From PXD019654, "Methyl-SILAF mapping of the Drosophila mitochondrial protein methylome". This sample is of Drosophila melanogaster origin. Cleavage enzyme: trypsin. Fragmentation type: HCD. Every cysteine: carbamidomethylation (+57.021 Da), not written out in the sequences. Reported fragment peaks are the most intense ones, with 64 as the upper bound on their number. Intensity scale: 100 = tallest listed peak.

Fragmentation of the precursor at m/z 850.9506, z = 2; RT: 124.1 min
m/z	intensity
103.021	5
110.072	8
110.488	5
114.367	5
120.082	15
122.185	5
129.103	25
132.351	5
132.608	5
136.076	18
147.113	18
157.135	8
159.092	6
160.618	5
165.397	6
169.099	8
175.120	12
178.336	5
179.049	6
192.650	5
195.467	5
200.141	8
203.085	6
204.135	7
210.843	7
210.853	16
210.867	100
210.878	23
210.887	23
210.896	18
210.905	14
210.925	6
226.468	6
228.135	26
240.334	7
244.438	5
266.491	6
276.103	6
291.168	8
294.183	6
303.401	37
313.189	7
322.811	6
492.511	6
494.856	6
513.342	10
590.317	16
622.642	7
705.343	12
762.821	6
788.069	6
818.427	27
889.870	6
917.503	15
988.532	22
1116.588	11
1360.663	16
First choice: GGIIDEQAVLDGLESGK, 90%
Calculated mass: 1699.8628 Da
Explained intensity: 30%
From protein: GH03305p (Phgdh, Q9VKI8)
Precursor neutral mass: 1699.887 Da
Order not shown by the fragments: G1-I3, D5-E6, G12-E14
Assignments:
103.021	5	unassigned
110.072	8	unassigned
110.488	5	unassigned
114.367	5	unassigned
120.082	15	unassigned
122.185	5	unassigned
129.103	25	y1-18
132.351	5	unassigned
132.608	5	unassigned
136.076	18	unassigned
147.113	18	y1
157.135	8	unassigned
159.092	6	unassigned
160.618	5	unassigned
165.397	6	unassigned
169.099	8	unassigned
175.120	12	unassigned
178.336	5	unassigned
179.049	6	unassigned
192.650	5	unassigned
195.467	5	unassigned
200.141	8	a3
203.085	6	unassigned
204.135	7	y2
210.843	7	unassigned
210.853	16	unassigned
210.867	100	unassigned
210.878	23	unassigned
210.887	23	unassigned
210.896	18	unassigned
210.905	14	unassigned
210.925	6	unassigned
226.468	6	unassigned
228.135	26	b3
240.334	7	unassigned
244.438	5	unassigned
266.491	6	unassigned
276.103	6	unassigned
291.168	8	y3
294.183	6	unassigned
303.401	37	unassigned
313.189	7	unassigned
322.811	6	unassigned
492.511	6	unassigned
494.856	6	unassigned
513.342	10	unassigned
590.317	16	y6
622.642	7	unassigned
705.343	12	y7
762.821	6	unassigned
788.069	6	unassigned
818.427	27	y8
889.870	6	unassigned
917.503	15	y9
988.532	22	y10
1116.588	11	y11
1360.663	16	y13